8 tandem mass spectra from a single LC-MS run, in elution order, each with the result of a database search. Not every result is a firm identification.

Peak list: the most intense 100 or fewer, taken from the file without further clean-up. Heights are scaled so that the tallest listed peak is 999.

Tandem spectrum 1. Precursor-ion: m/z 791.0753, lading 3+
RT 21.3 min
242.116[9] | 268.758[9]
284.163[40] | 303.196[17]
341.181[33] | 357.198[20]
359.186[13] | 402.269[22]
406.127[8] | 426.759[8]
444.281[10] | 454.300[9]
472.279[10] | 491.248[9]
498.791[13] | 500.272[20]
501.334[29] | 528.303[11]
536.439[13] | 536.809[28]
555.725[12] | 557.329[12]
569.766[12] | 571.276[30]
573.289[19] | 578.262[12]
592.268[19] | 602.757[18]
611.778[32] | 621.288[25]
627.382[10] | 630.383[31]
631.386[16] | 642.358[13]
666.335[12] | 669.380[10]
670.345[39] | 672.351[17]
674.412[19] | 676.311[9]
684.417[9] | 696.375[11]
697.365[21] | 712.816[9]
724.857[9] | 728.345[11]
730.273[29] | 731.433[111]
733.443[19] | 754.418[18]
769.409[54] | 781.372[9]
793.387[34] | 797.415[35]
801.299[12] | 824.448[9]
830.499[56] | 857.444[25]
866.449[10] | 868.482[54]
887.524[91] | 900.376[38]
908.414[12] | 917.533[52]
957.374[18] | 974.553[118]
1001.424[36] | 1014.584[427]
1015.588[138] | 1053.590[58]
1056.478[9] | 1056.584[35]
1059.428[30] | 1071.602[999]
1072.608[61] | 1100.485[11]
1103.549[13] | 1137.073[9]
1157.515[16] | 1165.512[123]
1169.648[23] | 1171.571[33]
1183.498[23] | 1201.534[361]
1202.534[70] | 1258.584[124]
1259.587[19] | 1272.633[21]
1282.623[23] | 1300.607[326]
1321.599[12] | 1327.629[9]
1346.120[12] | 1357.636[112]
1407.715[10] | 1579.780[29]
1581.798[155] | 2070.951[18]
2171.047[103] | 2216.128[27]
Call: no confident match

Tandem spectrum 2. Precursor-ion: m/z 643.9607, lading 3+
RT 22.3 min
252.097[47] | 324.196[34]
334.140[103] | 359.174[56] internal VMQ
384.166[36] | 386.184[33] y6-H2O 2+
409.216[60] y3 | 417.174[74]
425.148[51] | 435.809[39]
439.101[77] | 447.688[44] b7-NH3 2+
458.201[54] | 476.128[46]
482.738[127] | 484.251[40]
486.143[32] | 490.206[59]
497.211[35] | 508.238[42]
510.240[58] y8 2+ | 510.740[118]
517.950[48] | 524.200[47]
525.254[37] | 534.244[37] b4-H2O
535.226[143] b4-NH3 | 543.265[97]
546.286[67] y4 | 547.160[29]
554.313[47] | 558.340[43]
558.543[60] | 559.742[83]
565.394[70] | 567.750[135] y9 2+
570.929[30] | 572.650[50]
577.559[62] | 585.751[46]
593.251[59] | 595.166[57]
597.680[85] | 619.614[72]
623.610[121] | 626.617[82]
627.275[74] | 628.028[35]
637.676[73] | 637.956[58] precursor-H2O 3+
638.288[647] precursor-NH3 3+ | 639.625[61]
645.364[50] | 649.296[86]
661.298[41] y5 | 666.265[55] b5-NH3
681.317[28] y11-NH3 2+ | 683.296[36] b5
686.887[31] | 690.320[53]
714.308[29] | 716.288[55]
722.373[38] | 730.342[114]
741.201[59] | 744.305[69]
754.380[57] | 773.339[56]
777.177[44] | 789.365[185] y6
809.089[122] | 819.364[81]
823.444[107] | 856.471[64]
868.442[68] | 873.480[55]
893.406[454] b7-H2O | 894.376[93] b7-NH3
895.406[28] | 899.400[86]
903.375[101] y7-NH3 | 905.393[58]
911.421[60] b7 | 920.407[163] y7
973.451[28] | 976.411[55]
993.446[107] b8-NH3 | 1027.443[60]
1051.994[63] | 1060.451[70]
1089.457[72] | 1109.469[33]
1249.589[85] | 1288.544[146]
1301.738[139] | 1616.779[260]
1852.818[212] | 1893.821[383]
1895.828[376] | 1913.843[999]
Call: QQTH(cam)MLDVMQDHFSR
P(correct): 50%
Alternatives: (cam)-QQTHMLDVMQDHFSR [20%]; anything else [30%]
The doubt is over which residue is modified.

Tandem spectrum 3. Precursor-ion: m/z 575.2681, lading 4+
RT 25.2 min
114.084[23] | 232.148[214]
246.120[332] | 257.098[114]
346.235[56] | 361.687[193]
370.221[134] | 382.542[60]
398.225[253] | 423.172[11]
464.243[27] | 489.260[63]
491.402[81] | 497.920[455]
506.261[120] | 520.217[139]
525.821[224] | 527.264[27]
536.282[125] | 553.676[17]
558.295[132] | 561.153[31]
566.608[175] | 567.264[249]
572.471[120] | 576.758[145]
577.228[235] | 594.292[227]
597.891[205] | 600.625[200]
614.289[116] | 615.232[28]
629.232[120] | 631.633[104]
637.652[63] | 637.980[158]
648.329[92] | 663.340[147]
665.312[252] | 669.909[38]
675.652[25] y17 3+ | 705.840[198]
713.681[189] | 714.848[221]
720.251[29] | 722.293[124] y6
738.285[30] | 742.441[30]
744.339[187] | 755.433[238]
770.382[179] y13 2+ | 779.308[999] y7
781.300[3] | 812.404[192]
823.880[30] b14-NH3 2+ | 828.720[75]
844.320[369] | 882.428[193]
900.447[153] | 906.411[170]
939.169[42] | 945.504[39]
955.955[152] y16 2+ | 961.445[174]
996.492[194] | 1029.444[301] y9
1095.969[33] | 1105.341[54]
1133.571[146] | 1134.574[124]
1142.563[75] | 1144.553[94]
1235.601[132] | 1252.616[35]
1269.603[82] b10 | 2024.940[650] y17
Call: C(cam)LNN(deam)QQLHFLHIGSC(cam)QDGR
P(correct): 35%
Alternatives: C(cam)LNNQ(deam)QLHFLHIGSC(cam)QDGR [10%]; C(cam)LN(deam)NQQLHFLHIGSC(cam)QDGR [5%]; C(cam)LNNQQ(deam)LHFLHIGSC(cam)QDGR [5%]; anything else [45%]
The doubt is over which residue is modified.

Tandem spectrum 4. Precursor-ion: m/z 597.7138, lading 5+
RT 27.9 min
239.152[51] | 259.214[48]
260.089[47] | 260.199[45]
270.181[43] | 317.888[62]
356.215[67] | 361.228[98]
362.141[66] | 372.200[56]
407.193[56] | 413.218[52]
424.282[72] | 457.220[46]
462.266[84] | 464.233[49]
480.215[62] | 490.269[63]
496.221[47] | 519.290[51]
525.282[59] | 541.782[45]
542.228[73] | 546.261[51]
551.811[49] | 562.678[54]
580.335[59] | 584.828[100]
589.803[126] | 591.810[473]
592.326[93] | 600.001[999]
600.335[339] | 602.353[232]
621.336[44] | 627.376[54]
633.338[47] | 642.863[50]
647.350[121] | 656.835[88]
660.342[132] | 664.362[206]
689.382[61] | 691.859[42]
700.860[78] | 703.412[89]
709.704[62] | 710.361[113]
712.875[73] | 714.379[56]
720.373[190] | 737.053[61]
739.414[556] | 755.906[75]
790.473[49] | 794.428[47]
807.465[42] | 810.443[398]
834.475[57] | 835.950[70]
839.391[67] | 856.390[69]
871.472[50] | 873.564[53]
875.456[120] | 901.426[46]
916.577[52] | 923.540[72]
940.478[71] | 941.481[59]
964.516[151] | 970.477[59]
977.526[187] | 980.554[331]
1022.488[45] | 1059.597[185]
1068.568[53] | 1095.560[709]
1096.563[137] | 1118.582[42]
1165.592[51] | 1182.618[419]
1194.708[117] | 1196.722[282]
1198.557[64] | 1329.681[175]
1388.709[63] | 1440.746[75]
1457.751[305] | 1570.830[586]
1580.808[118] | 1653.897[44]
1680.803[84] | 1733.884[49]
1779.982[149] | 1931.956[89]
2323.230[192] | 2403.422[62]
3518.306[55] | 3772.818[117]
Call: unidentified

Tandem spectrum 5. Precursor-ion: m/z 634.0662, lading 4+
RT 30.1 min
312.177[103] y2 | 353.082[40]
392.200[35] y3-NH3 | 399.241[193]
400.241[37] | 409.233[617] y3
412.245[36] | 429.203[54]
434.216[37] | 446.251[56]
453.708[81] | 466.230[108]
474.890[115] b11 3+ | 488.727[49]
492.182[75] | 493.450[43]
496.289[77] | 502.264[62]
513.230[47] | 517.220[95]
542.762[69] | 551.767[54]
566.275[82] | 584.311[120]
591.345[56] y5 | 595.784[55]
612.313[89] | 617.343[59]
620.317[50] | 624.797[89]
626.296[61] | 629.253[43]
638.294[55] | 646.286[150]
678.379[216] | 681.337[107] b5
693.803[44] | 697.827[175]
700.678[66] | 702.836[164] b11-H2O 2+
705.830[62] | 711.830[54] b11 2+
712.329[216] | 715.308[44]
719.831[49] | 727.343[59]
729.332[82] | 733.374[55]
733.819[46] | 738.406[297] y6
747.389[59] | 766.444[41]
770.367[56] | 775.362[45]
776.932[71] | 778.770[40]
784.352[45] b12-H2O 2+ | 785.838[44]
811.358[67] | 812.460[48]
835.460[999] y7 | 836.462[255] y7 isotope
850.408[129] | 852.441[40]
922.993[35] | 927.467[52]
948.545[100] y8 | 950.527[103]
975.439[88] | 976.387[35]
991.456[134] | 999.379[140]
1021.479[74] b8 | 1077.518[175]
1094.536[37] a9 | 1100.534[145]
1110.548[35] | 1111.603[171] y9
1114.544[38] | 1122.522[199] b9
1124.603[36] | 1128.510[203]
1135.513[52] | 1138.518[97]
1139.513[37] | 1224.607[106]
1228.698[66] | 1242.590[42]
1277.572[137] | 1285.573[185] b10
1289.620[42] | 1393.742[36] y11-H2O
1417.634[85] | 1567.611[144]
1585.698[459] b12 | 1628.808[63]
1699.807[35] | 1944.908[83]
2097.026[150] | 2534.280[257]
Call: FFTREPQDTYHYLPFS(-h2o)LPHR
P(correct): 85%
Alternatives: anything else [15%]
Modifications: dehydration on S16
Intensity explained: 39%
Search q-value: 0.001
Residues whose order the peaks leave open: F1-E5, P6-D8, S16-L17, H19-R20

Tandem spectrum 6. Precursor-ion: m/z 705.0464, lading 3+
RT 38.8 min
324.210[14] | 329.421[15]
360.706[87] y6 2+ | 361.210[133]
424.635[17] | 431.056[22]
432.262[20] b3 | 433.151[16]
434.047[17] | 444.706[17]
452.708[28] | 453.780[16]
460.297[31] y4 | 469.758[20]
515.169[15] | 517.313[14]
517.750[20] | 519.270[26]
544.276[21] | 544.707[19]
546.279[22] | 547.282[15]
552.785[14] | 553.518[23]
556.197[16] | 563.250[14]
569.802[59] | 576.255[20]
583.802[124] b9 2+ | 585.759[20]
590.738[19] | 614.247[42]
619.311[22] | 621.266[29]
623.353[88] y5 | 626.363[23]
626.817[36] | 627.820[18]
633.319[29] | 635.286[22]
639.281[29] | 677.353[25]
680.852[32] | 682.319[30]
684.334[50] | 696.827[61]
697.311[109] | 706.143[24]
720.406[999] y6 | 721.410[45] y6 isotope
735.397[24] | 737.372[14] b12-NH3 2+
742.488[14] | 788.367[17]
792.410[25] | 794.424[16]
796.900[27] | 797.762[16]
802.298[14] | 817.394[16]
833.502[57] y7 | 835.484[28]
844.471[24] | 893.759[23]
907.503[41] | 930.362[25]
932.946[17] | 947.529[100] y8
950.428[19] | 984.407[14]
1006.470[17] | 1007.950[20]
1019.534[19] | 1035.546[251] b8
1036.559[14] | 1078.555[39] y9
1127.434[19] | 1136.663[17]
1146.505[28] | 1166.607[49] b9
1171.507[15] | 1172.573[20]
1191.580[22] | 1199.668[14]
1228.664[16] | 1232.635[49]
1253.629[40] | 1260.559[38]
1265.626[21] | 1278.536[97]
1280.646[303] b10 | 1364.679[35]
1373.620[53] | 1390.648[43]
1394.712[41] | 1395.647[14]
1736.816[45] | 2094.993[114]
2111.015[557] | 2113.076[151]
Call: (cam)-VFKDVFLEMNIPYSVVR
P(correct): 25%
Alternatives: VFK(cam)DVFLEMNIPYSVVR [15%]; anything else [60%]
The doubt is over which residue is modified.

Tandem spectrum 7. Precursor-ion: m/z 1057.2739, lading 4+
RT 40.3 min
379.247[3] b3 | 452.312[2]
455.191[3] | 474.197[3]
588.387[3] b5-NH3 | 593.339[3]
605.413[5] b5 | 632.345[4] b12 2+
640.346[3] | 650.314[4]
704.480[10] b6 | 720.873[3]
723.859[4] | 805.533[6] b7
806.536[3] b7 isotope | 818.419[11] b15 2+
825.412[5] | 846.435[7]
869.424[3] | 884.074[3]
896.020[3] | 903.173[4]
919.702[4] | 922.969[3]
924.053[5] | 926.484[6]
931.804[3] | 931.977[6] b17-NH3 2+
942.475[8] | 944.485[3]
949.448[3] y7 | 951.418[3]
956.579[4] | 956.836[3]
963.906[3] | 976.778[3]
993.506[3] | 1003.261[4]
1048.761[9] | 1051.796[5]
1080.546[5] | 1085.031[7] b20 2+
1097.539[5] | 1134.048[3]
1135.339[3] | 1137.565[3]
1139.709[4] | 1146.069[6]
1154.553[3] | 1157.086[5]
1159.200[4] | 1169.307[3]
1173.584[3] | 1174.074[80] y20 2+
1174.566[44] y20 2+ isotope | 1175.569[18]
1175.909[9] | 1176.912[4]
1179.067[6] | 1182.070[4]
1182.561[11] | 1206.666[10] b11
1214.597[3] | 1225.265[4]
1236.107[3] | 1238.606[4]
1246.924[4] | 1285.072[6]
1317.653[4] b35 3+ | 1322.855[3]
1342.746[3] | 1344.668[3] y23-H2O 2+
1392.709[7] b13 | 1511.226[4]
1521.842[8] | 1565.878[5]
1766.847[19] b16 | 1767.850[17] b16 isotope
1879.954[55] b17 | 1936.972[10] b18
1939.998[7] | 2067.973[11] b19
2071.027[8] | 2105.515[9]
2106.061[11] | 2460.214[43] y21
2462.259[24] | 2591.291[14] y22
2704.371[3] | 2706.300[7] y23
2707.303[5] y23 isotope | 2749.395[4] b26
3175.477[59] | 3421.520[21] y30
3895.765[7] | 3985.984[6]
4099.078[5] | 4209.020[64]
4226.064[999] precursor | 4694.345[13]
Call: LKHLIVTPSGC(cam)GEQN(deam)MIGMTPTVIAVHYLDETEQWEK
P(correct): 40%
Alternatives: LKHLIVTPSGC(cam)GEQ(deam)NMIGMTPTVIAVHYLDETEQWEK [10%]; anything else [50%]
The doubt is over which residue is modified.

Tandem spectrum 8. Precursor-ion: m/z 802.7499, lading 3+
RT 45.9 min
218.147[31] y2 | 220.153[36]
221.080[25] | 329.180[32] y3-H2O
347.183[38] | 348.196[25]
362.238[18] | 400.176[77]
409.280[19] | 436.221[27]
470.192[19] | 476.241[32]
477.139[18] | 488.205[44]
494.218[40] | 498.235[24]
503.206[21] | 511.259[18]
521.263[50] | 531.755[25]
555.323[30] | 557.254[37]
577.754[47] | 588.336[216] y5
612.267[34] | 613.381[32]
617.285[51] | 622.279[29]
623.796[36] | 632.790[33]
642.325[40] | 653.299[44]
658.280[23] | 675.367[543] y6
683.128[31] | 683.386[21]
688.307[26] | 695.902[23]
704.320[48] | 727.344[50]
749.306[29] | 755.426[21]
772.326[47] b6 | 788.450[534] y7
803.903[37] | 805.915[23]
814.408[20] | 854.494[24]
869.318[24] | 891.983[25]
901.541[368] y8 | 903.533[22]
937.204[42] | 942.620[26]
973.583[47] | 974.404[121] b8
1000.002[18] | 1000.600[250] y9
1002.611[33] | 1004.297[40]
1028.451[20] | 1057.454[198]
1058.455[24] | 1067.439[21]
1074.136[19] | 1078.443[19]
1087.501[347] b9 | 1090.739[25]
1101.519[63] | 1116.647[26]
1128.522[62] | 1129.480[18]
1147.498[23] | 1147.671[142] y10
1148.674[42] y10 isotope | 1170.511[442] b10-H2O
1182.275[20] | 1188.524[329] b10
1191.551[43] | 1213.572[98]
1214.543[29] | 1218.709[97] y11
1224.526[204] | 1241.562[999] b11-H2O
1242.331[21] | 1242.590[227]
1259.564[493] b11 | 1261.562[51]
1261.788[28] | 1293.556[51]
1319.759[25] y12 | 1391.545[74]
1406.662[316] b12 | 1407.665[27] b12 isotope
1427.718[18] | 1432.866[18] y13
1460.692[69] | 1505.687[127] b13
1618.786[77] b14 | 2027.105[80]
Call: (cam)-NNNEKDMALTAFVLISLQEAK
P(correct): 60%
Alternatives: NNNEK(cam)DMALTAFVLISLQEAK [5%]; anything else [35%]
The doubt is over which residue is modified.

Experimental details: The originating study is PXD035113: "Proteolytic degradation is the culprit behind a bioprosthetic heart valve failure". Species sampled: Homo sapiens. Leaflet tissue homogenised in T-PER with protease inhibitors, acetone precipitation, urea, DTT/iodoacetamide, trypsin digestion, C18 ZipTip desalting; nanoUHPLC C18 (Bruker Fifteen column), timsTOF Pro DDA-PASEF, positive mode. Proteins were proteolysed with trypsin.